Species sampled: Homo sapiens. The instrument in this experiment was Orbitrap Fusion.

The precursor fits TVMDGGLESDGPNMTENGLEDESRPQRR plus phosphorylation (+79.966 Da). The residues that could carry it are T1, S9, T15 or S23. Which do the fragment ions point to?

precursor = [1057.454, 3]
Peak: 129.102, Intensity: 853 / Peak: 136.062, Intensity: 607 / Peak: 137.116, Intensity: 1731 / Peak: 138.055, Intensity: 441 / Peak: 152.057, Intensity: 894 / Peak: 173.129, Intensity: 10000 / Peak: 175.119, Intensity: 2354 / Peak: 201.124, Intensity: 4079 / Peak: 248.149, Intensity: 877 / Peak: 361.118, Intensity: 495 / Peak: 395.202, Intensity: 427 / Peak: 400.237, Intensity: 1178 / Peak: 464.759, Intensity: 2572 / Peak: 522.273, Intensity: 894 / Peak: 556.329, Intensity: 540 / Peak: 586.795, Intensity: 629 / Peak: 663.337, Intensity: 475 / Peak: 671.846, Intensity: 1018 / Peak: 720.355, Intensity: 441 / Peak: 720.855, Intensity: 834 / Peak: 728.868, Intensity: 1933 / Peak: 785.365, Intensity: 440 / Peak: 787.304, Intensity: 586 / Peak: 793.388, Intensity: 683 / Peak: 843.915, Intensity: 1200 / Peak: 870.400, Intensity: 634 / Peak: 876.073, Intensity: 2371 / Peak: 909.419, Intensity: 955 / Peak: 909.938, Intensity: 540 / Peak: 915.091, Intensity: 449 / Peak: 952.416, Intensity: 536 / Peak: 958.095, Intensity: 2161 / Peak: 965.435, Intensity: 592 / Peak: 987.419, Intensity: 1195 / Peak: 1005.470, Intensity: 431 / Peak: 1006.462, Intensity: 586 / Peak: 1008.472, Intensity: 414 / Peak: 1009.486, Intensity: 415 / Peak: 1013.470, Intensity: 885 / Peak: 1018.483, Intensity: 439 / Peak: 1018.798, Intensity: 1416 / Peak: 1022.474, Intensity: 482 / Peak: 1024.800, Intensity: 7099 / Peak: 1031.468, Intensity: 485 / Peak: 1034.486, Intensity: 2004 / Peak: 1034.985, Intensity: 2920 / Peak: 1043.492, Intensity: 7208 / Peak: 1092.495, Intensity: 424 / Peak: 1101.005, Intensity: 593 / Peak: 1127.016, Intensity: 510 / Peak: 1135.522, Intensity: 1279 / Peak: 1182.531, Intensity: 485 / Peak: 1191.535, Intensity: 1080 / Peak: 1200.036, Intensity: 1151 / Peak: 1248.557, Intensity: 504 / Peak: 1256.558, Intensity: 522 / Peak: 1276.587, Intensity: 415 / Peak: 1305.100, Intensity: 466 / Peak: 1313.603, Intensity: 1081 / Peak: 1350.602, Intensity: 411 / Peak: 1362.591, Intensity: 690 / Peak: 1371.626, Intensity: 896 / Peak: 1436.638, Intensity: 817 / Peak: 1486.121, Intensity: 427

Judged by y14(2+) at 843.915 and y19(2+) at 1101.005, the fit is to S9 and not to T15. Evidence: b2 at 201.124 and y24(2+) at 1362.591. Fits S9. Does not fit T1. y7(2+) at 464.759, y12(2+) at 728.868 and y14(2+) at 843.915 can be explained by S9 but not by S23. It sits on S9: TVMDGGLES[Phospho]DGPNMTENGLEDESRPQRR.

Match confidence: fairly high, 90%
Close rivals: TVMDGGLESDGPNMT[Phospho]ENGLEDESRPQRR, very low, 5%
Ion assignments (best match):
  173.129 a2
  175.119 y1
  201.124 b2
  361.118 internal MDGG
  400.237 y6(2+)
  464.759 y7(2+)
  522.273 y8(2+)
  556.329 y4
  586.795 y9(2+)
  663.337 y11-NH3(2+)
  671.846 y11(2+)
  720.355 y12-NH3(2+)
  728.868 y12(2+)
  793.388 y13(2+)
  843.915 y14(2+)
  987.419 b10-H3PO4
  1006.462 y17-NH3(2+)
  1024.800 prec-H3PO4(3+)
  1034.486 y18-H2O(2+)
  1034.985 y18-NH3(2+)
  1092.495 y19-NH3(2+)
  1101.005 y19(2+)
  1135.522 y20-H3PO4(2+)
  1200.036 y21-H3PO4(2+)
  1313.603 y24-H3PO4(2+)
  1362.591 y24(2+)
  1436.638 y26-H3PO4(2+)